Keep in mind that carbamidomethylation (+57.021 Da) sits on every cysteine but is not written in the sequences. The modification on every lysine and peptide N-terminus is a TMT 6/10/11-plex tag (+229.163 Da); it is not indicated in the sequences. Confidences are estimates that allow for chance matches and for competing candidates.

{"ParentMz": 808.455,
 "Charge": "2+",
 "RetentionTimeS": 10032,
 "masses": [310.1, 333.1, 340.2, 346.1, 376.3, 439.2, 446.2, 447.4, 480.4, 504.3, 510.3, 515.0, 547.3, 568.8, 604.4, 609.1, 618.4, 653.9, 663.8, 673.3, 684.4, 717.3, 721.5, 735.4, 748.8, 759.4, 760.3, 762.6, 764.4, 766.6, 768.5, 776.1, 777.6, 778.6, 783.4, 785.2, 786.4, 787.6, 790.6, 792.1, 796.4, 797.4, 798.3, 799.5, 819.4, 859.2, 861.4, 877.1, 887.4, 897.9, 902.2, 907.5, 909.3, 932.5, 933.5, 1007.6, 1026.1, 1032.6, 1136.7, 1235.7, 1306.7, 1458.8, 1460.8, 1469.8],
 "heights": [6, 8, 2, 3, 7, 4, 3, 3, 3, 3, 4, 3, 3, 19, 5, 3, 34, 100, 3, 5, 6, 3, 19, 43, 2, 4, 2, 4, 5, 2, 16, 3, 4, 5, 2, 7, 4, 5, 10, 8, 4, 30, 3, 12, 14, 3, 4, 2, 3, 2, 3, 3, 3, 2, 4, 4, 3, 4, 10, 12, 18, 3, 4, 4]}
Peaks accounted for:
310.1,y2 +YQ
819.4,y7
932.5,y8 +L
547.3,b3 +LGF
684.4,b4 +H
797.4,b5 +L
1007.6,b7 +PL
1136.7,b8 +E
568.8,b8^2+
1235.7,b9 +V
618.4,b9^2+
1306.7,b10 +A
653.9,b10^2+
1469.8,b11 +Y
735.4,b11^2+
799.5,precursor-H2O^2+
798.3,b5 13C
Putative peptide: LGFHLPLEVAYQ
Match confidence: 99%
Mods: only the fixed ones | Elemental formula: C75[13C]4H119N16[15N]O19 | Theoretical neutral mass: 1614.8973 Da | Cleavages seen: 8 of 11 | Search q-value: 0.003 | Protein: Plectin (PLEC, Q15149) | Taxon: Homo sapiens

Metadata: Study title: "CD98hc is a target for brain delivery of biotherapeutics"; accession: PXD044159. Material from Homo sapiens was analysed. Protein digestion was performed with trypsin. These are CID spectra acquired on Orbitrap Fusion. Low-resolution MS/MS; allow 0.5 m/z on fragment masses.